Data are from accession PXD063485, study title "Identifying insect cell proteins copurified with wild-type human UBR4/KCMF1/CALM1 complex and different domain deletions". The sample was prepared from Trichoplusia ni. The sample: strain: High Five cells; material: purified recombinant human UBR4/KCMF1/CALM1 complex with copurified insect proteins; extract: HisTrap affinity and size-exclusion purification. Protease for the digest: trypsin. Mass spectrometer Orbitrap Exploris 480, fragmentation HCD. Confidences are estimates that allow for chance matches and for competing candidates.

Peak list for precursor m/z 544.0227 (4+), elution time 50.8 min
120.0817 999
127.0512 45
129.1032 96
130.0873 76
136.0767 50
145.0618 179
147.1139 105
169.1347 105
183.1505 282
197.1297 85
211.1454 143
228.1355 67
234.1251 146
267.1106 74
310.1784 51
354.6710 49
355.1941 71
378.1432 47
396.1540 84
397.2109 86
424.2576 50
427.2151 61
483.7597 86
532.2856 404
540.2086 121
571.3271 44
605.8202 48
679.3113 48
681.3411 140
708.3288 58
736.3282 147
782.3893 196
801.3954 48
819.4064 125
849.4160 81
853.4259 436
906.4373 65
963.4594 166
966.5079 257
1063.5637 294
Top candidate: GSEEHPVINFPLATHFSYK
Probability correct: 0.99
Molecular formula: C101H145N25O29 | Mass error: -1.1 ppm | Explained intensity: 91% | Bonds covered: 13 of 18 | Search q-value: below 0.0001 | Taxon: Trichoplusia ni | Observed mass: 2172.062 Da
Peak assignments: 147.11 -> y1; 310.18 -> y2; 397.21 -> y3; 681.34 -> y5; 782.39 -> y6; 853.43 -> y7; 427.22 -> y7++; 966.51 -> y8; 483.76 -> y8++; 1063.56 -> y9; 532.29 -> y9++; 355.19 -> y9+++; 605.82 -> y10++; 145.06 -> b2; 540.21 -> b5; 736.33 -> b7; 849.42 -> b8; 963.46 -> b9; 129.10 -> y1-H2O; 130.09 -> y1-NH3; 127.05 -> b2-H2O; 169.13 -> int PV-CO; 183.15 -> int PL-CO; 197.13 -> int PV; 211.15 -> int PL; 228.14 -> int IN; 267.11 -> int EH; 378.14 -> int EEH-H2O; 396.15 -> int EEH; 424.26 -> int PVIN; 571.33 -> int PVINF; 120.08 -> imm(F); 136.08 -> imm(Y)